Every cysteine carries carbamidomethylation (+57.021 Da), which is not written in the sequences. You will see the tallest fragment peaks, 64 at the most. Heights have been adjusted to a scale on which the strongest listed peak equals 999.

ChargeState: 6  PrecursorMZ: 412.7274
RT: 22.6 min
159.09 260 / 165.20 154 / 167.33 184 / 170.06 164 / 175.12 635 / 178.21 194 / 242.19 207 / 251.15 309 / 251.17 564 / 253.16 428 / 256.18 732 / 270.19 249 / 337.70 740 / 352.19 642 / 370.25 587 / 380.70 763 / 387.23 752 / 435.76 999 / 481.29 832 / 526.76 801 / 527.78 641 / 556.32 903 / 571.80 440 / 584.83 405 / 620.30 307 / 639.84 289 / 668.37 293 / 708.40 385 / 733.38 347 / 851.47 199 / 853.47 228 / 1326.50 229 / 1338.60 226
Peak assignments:
- 435.76: y7²⁺
- 380.70: b8-H2O²⁺
- 387.23: y6²⁺
- 337.70: y5²⁺
- 175.12: y1
- 242.19: b2
Possible sequences:
1. LKAAGHEAVCVSHQLPVETLRR, 90%
Modifications: only the fixed ones
Molecular formula: C106H179N35O31S
Monoisotopic mass: 2470.3227 Da
Explained intensity: 27%
Bonds covered: 5 of 21
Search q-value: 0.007
From protein: Phosphoglycerate mutase (MSMEI_0944, I7G4H8)
Observed mass: 2470.321 Da
Order not fixed by the main ion series: L1-K2, A3-L15, E18-R21

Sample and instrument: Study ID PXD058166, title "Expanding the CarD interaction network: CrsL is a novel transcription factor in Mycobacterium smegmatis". Organism(s): Mycolicibacterium smegmatis. Anti-FLAG M2 resin immunoprecipitation from lysates, elution with 3x FLAG peptide, tryptic digestion; nanoLC on Acclaim PepMap100 50 cm column coupled to Orbitrap Fusion Lumos, label-free. Conditions of this sample: material: cells; genotype: ApeB-FLAG; treatment: anhydrotetracycline induction; dose: 10 ng/mL anhydrotetracycline; time: stationary phase (24 h); medium: Middlebrook 7H9 with 0.2% glycerol and 0.05% Tween 80; extract: anti-FLAG immunoprecipitation eluate. The sample was digested using trypsin. These are HCD spectra acquired on Orbitrap Fusion Lumos.